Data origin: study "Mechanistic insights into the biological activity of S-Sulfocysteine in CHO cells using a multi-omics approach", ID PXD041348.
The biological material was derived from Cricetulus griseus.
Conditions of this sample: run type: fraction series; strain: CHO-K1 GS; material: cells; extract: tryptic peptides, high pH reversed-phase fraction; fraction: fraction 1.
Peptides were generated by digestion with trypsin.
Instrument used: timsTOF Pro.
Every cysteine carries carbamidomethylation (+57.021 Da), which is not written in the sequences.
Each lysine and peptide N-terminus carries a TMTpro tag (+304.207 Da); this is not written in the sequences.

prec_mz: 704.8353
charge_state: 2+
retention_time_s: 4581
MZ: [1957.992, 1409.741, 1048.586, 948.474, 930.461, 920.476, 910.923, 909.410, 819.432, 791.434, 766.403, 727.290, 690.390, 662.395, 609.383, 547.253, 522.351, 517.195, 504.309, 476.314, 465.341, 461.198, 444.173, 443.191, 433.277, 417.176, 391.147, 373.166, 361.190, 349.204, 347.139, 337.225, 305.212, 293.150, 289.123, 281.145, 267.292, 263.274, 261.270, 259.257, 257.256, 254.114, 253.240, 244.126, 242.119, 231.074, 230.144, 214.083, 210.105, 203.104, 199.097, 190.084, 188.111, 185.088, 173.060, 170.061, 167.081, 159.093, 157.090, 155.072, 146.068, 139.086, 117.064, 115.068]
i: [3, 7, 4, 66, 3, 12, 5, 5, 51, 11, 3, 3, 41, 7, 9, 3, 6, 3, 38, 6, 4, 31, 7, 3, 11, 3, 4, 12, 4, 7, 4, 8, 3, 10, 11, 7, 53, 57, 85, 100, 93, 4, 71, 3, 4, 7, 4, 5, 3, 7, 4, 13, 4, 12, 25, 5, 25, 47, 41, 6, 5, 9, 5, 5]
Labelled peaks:
mz,ion
159.093,W immonium
190.084,y2
305.212,intact tag
433.277,b2
443.191,y5-H2O
444.173,y5-NH3
461.198,y5
476.314,a3
504.309,b3
662.395,a4
690.390,b4
791.434,a5
819.432,b5
920.476,a6
930.461,b6-H2O
948.474,b6
Likeliest peptide: GAAWEEPSSGN (confidence 99%)
Modified residues: only the fixed ones
Error: -2.2 ppm
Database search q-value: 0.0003
Organism: Cricetulus griseus
Termini: one end was not made by the enzyme